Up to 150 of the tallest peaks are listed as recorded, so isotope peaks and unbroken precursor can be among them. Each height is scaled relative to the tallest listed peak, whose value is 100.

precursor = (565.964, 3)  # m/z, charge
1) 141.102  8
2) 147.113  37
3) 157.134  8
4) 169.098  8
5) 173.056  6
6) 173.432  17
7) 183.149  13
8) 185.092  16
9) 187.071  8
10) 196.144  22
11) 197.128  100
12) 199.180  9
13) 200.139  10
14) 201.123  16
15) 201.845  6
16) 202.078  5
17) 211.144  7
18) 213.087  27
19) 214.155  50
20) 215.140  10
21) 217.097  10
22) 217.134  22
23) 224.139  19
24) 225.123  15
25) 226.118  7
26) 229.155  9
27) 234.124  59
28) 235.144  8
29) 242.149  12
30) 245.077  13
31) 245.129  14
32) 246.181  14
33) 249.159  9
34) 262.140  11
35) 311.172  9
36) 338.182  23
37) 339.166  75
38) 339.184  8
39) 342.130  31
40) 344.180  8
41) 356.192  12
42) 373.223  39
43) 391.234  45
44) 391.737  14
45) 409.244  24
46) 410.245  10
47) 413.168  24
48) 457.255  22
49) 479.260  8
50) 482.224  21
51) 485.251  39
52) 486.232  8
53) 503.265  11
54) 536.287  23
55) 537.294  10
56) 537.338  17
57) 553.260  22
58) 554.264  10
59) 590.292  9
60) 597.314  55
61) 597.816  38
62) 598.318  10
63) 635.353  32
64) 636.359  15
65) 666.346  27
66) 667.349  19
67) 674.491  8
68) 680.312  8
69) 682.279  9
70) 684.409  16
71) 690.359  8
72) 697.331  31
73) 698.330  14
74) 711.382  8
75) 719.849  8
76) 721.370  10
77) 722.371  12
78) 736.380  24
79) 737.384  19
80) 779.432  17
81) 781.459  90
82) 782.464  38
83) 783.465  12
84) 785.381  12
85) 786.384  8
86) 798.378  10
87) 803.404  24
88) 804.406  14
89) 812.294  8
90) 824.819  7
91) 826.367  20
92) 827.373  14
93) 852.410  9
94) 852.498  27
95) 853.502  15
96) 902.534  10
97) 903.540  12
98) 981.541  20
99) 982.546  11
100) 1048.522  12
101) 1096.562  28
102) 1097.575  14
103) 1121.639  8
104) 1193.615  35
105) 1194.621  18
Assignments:
141.102: int(AP-CO)
147.113: y1
169.098: int(AP)
185.092: int(PD-CO)
213.087: int(PD)
214.155: a2
217.134: int(FP-CO)
224.139: b2-H2O
225.123: b2-NH3
229.155: y2-NH3
242.149: b2
245.077: int(DE)
245.129: int(FP)
246.181: y2
338.182: b3-H2O
339.166: b3-NH3
339.184: b3-H2O isotope
342.130: int(PDE)
356.192: b3
373.223: int(PFK)
391.234: y6++
391.737: y6++ isotope
409.244: y3
410.245: y3 isotope
413.168: int(PDEA)
485.251: b4-H2O
486.232: b4-NH3
503.265: b4
536.287: int(PFKY)
537.294: int(PFKY) isotope
537.338: y4
597.314: y10++
597.816: y10++ isotope
598.318: y10++ 2nd isotope
635.353: int(PFKYV)
636.359: int(PFKYV) isotope
684.409: y5
697.331: b6-H2O
698.330: b6-H2O isotope
781.459: y6
782.464: y6 isotope
783.465: y6 2nd isotope
826.367: b7-H2O
827.373: b7-H2O isotope
852.498: y7
853.502: y7 isotope
981.541: y8
982.546: y8 isotope
1096.562: y9
1097.575: y9 isotope
1193.615: y10
1194.621: y10 isotope
Plausible peptides: {"QINFPDEAPFKYVK": "99%"}
Elemental formula: C81H118N18O22 | Calculated mass: 1694.8668 Da | Share of listed intensity explained: 62% | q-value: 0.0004 | Protein: Bet v I/Major latex protein domain-containing protein (BVRB_7g165090, A0A0J8C0U2) | Organism: Beta vulgaris | Measured neutral mass: 1694.870 Da | Stretches of unproven order: Q1-I2

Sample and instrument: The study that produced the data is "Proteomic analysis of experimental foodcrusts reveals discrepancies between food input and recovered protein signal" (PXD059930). Foodcrust extracted in 6 M GuHCl, reduced/alkylated (TCEP/CAA), SP3 bead clean-up, trypsin digestion, C18 ZipTip desalting; nanoLC C18 on Orbitrap Fusion, positive mode DDA top12, HCD. The peptides come from proteins digested with trypsin. The peptide ions were fragmented by HCD; the mass spectrometer was Orbitrap Fusion.